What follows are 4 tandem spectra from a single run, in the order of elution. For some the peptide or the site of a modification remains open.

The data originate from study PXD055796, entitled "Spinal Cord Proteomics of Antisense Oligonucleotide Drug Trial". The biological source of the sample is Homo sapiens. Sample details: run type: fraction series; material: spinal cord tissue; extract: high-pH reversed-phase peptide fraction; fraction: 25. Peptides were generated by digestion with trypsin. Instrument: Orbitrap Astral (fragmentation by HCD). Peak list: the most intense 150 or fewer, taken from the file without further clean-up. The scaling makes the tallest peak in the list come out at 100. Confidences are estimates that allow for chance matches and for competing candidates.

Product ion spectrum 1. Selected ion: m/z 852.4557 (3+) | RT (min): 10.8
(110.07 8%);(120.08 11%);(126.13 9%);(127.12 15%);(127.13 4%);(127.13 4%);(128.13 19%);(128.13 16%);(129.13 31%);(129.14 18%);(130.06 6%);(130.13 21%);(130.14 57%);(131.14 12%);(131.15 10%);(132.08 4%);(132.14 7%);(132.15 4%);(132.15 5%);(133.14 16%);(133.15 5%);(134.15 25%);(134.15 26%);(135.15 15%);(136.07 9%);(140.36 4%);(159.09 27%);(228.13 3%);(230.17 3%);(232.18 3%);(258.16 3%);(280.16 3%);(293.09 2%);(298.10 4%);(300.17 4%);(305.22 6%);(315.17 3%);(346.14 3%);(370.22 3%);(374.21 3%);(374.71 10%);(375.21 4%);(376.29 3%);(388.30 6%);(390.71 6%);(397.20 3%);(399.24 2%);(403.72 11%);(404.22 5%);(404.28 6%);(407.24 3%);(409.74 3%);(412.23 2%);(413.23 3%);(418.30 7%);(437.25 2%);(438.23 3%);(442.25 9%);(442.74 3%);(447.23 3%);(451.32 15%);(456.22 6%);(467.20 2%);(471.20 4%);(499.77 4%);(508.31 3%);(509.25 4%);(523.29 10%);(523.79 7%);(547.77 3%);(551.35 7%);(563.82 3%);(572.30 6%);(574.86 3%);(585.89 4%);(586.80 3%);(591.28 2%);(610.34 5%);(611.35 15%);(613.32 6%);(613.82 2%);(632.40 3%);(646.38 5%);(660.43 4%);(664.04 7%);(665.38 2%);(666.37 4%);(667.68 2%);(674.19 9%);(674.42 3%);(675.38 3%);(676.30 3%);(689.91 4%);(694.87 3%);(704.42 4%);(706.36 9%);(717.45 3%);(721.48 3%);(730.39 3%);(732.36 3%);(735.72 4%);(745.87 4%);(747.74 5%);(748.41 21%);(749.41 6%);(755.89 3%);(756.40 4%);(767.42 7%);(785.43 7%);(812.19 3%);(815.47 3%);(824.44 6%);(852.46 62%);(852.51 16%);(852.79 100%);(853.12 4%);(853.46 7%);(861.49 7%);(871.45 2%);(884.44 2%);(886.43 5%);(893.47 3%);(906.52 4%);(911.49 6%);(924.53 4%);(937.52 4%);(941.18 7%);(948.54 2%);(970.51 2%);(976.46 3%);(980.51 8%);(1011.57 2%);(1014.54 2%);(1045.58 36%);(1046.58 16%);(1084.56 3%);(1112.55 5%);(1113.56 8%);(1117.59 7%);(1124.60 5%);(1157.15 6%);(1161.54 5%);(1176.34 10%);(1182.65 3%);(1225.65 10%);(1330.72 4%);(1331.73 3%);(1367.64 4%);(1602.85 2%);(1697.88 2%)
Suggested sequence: (tmtpro)-VFDTGSSNLWVPSIHC(cam)K(tmtpro)
Est. probability: 0.99
Fragment assignments: imm(H) 110.07, imm(F) 120.08, tag reporter 126.13, tag reporter 127.12, tag reporter 127.13, tag reporter 127.13, tag reporter 128.13, tag reporter 128.13, tag reporter 129.13, tag reporter 129.14, tag reporter 130.13, tag reporter 130.14, tag reporter 131.14, tag reporter 131.15, tag reporter 132.14, tag reporter 132.15, tag reporter 132.15, tag reporter 133.14, tag reporter 133.15, tag reporter 134.15, tag reporter 134.15, tag reporter 135.15, imm(W) 159.09, int. NL 228.13, int. HC(cam) 298.10, int. SNL 315.17, y3(2+) 374.71, a1 376.29, int. LWV 399.24, b1 404.28, y1 451.32, y6(2+) 523.29, y6(2+)+i 523.79, b2 551.35, y7-18(2+) 563.82, y2 611.35, b3 666.37, y3-18 730.39, y3 748.41, y3+i 749.41, b4 767.42, b5 824.44, parent(3+) 852.46, parent(3+)+i 852.79, y4 861.49, b6-18 893.47, b6 911.49, y5 948.54, b7-18 980.51, y6 1045.58, y6+i 1046.58, a8 1084.56, b8 1112.55, b9 1225.65, y8 1330.72

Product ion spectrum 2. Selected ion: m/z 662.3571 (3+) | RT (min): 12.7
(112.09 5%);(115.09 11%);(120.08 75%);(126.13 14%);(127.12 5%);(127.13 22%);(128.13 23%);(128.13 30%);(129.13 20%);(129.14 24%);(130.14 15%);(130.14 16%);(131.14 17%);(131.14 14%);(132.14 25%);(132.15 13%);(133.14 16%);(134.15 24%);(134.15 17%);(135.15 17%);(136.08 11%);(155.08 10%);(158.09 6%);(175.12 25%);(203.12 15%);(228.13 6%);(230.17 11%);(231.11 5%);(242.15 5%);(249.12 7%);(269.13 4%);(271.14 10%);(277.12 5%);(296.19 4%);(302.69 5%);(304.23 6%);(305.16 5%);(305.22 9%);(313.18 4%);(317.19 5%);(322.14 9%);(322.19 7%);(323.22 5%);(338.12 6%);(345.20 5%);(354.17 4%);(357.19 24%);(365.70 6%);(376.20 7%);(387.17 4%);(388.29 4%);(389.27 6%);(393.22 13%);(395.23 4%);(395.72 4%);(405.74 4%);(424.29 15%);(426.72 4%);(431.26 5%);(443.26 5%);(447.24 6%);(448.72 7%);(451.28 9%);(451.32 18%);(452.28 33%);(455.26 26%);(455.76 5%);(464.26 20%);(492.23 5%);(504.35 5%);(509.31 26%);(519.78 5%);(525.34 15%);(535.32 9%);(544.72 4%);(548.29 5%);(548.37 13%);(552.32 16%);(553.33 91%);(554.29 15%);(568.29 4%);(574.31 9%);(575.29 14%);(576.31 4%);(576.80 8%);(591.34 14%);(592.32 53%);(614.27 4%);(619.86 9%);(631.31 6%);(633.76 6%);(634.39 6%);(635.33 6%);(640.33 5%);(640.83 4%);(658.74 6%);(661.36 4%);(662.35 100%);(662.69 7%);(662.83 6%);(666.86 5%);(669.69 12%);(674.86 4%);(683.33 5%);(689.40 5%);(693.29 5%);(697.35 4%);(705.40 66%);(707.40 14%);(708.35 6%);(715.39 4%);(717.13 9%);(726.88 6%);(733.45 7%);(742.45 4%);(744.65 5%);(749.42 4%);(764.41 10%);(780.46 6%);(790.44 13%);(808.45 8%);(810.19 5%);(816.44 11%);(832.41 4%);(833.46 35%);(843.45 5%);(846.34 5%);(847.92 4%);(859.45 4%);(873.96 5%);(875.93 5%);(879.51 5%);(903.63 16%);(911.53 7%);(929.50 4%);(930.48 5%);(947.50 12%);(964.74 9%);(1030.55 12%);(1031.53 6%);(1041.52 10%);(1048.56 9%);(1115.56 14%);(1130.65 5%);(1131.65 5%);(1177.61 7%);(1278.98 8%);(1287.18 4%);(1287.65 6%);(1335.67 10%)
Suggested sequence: (tmtpro)-FTPGTFT(-h2o)NQIQAAFR
Est. probability: 0.80
Also possible: (tmtpro)-FTPGT(-h2o)FTNQIQAAFR, 0.10
Fragment assignments for the first candidate: imm(R-17) 112.09, imm(F) 120.08, tag reporter 126.13, tag reporter 127.12, tag reporter 127.13, tag reporter 128.13, tag reporter 128.13, tag reporter 129.13, tag reporter 129.14, tag reporter 130.14, tag reporter 130.14, tag reporter 131.14, tag reporter 131.14, tag reporter 132.14, tag reporter 132.15, tag reporter 133.14, tag reporter 134.15, tag reporter 134.15, tag reporter 135.15, int. PG 155.08, y1-17 158.09, y1 175.12, int. FT(-h2o)-28 203.12, int. FT(-h2o) 231.11, int. QI 242.15, int. TF 249.12, int. QAA 271.14, y2-17 305.16, int. IQA 313.18, y2 322.19, y3-17 376.20, y3 393.22, a1 424.29, b1 452.28, y4 464.26, a2 525.34, b2-18 535.32, b2 553.33, y5-17 575.29, y5 592.32, y11-17(2+) 631.31, parent(3+) 662.35, parent(3+)+i 662.69, y6 705.40, b4 707.40, y13-17(2+) 708.35, b5-18 790.44, b5 808.45, y7-17 816.44, y7 833.46, y8-17 930.48, y8 947.50, y9 1030.55, y10 1177.61, y12 1335.67

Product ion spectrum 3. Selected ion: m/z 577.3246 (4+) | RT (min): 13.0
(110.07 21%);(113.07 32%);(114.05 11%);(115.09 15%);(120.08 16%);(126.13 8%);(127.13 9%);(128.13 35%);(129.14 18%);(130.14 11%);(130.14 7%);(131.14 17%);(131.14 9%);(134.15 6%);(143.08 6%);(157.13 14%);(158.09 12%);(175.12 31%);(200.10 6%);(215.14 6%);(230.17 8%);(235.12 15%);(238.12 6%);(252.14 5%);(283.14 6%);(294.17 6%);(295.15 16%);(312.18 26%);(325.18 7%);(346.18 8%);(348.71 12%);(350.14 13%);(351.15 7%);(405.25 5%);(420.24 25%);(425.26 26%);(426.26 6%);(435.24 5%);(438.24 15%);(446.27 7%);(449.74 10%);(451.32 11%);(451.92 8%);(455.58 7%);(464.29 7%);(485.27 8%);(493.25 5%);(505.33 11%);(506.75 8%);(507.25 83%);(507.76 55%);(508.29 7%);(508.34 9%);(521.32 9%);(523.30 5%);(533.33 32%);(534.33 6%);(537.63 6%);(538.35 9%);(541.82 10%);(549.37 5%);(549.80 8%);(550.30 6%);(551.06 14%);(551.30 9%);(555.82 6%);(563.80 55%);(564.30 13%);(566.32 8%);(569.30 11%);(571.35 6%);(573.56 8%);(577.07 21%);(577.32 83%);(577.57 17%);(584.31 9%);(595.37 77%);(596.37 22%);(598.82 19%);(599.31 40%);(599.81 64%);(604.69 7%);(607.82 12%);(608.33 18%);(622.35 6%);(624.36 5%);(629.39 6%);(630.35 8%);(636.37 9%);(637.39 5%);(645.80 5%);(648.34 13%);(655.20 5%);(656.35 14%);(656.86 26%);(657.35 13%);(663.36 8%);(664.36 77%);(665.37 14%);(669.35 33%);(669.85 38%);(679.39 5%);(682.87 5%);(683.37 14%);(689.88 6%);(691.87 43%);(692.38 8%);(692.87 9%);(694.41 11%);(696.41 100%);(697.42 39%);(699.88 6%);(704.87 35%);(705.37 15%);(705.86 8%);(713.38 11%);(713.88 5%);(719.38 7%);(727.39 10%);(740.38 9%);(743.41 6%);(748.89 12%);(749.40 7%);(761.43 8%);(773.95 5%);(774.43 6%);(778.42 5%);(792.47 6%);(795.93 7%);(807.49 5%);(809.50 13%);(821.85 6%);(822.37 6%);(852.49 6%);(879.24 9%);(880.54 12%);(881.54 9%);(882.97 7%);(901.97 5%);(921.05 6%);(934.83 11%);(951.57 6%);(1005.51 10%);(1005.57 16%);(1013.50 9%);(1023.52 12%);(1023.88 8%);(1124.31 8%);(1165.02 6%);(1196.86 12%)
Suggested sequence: (tmtpro)-DLMPHDLARAALTGLLHR with an M+2 precursor
Est. probability: 0.90
Fragment assignments: imm(H) 110.07, int. AA-28 115.09, tag reporter 126.13, tag reporter 127.13, tag reporter 128.13, tag reporter 129.14, tag reporter 130.14, tag reporter 130.14, tag reporter 131.14, tag reporter 131.14, tag reporter 134.15, int. AA 143.08, y1-17 158.09, y1 175.12, int. PH 235.12, y2-18 294.17, y2-17 295.15, y2 312.18, y6(2+) 348.71, int. PHD 350.14, int. PHD+i 351.15, y7(2+) 405.25, b1 420.24, y3 425.26, y3+i 426.26, b5(2+) 449.74, a2 505.33, b6(2+) 507.25, b6(2+)+i 507.76, y4-17 521.32, b2 533.33, b2+i 534.33, y4 538.35, b7(2+) 563.80, b7(2+)+i 564.30, y5 595.37, y5+i 596.37, b8(2+) 599.31, b8(2+)+i 599.81, a3 636.37, y12-18(2+) 637.39, b3 664.36, b3+i 665.37, y6-17 679.39, y6 696.41, y6+i 697.42, b4-18 743.41, y7-17 792.47, b12-18(2+) 795.93, y7 809.50, y8 880.54, y8+i 881.54, y9 951.57, b6 1013.50

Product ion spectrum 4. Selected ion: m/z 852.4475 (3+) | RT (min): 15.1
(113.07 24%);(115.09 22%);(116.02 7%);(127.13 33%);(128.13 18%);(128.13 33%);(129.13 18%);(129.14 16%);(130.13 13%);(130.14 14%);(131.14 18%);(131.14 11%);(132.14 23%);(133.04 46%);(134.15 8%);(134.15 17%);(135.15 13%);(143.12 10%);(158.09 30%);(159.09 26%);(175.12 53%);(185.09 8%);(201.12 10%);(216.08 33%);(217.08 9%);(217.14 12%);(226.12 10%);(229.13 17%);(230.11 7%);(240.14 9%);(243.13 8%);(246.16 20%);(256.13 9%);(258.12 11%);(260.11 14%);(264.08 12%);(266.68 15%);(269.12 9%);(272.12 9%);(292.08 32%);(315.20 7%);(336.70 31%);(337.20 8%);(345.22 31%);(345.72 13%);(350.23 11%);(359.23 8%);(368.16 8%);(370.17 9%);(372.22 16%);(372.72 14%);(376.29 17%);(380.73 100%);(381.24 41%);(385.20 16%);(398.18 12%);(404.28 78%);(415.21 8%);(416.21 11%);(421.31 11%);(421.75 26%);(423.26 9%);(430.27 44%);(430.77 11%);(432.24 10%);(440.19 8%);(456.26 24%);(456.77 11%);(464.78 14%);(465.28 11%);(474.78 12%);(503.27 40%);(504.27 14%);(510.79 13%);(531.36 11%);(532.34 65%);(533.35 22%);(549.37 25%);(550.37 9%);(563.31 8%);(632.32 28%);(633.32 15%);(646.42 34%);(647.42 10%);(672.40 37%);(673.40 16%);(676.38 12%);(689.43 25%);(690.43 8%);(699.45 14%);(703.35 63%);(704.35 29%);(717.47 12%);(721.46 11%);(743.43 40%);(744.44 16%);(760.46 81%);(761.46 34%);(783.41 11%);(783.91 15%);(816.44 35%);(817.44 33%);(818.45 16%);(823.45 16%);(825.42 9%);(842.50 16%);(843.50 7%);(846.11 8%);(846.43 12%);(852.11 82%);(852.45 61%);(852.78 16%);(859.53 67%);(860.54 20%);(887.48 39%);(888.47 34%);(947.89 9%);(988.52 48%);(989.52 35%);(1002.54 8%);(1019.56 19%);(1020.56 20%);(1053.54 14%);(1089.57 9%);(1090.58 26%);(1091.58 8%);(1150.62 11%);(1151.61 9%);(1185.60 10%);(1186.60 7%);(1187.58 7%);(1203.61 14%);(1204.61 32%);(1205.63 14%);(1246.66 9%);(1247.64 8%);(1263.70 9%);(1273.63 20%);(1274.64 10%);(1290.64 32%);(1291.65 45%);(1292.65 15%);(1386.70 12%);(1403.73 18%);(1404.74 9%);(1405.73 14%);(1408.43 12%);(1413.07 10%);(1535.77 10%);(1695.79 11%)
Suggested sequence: (tmtpro)-VQ(deam)RAVC(cam)MLSNTTAIAEAWAR with an M+2 precursor
Est. probability: 0.90
Fragment assignments: tag reporter 127.13, tag reporter 128.13, tag reporter 128.13, tag reporter 129.13, tag reporter 129.14, tag reporter 130.13, tag reporter 130.14, tag reporter 131.14, tag reporter 131.14, tag reporter 132.14, imm(C(cam)) 133.04, tag reporter 134.15, tag reporter 134.15, tag reporter 135.15, y1-17 158.09, imm(W) 159.09, y1 175.12, int. LS 201.12, y2-17 229.13, y2 246.16, int. AW 258.12, int. VC(cam) 260.11, int. C(cam)M-28 264.08, int. AEA 272.12, int. C(cam)M 292.08, b3-17(2+) 336.70, b3-17(2+)+i 337.20, b3(2+) 345.22, b3(2+)+i 345.72, b4-17(2+) 372.22, b4-17(2+)+i 372.72, a1 376.29, b4(2+) 380.73, b4(2+)+i 381.24, b1 404.28, y3-17 415.21, int. LSNT 416.21, b5-17(2+) 421.75, b5(2+) 430.27, b5(2+)+i 430.77, y3 432.24, y4 503.27, y4+i 504.27, y5 632.32, y5+i 633.32, b3-17 672.40, b3-17+i 673.40, b3 689.43, b3+i 690.43, y6 703.35, y6+i 704.35, b4-17 743.43, b4-17+i 744.44, b4 760.46, b4+i 761.46, b11(2+) 783.41, b11(2+)+i 783.91, y7 816.44, y7+i 817.44, y7+2i 818.45, b12-17(2+) 825.42, b5-17 842.50, b5-17+i 843.50, parent-17(3+) 846.11, b5 859.53, b5+i 860.54, y8 887.48, y9 988.52, y9+i 989.52, b6-17 1002.54, b6 1019.56, b6+i 1020.56, y10 1089.57, y10+i 1090.58, y10+2i 1091.58, b7 1150.62, y11-18 1185.60, y11-18+i 1186.60, y11 1203.61, y11+i 1204.61, b8-17 1246.66, b8 1263.70, y12-17 1273.63, y12-17+i 1274.64, y12 1290.64, y12+i 1291.65, y12+2i 1292.65, y13-17 1386.70, y13 1403.73, y13+i 1404.74